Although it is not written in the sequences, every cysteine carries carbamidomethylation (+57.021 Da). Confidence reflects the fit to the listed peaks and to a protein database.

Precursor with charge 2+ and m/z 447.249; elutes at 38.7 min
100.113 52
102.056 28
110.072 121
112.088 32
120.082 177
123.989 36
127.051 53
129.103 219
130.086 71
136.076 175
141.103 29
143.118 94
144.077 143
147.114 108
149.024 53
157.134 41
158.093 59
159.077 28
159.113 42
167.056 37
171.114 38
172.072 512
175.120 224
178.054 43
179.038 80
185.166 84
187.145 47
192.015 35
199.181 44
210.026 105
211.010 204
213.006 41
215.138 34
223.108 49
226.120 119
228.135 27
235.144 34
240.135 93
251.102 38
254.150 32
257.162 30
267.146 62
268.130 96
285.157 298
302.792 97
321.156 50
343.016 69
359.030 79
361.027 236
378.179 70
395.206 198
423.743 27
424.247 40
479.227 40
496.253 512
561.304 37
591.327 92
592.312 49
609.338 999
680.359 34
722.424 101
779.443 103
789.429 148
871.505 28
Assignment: NGILTGYR (secure, 99%)
Elemental formula: C39H64N12O12
Bond coverage: 6 of 7
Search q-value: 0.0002
Annotated peaks:
R-NH3 immonium: 112.088
Y immonium: 136.076
internal GI-CO: 143.118
a2+: 144.077
y1-NH3+: 158.093
internal TG: 159.077
internal GI: 171.114
b2+: 172.072
y1+: 175.120
internal LT-CO: 187.145
internal LT: 215.138
a3+: 257.162
b3-H2O+: 267.146
b3-NH3+: 268.130
b3+: 285.157
y2-NH3+: 321.156
y3-NH3+: 378.179
y3+: 395.206
y4-NH3+: 479.227
y4+: 496.253
y5-H2O+: 591.327
y5-NH3+: 592.312
y5+: 609.338
y6+: 722.424
y7+: 779.443

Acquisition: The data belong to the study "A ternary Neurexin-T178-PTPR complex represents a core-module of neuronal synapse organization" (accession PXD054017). Species in the dataset: Mus musculus and Rattus norvegicus. Peptides were generated by digestion with trypsin. Peptides were fragmented with HCD.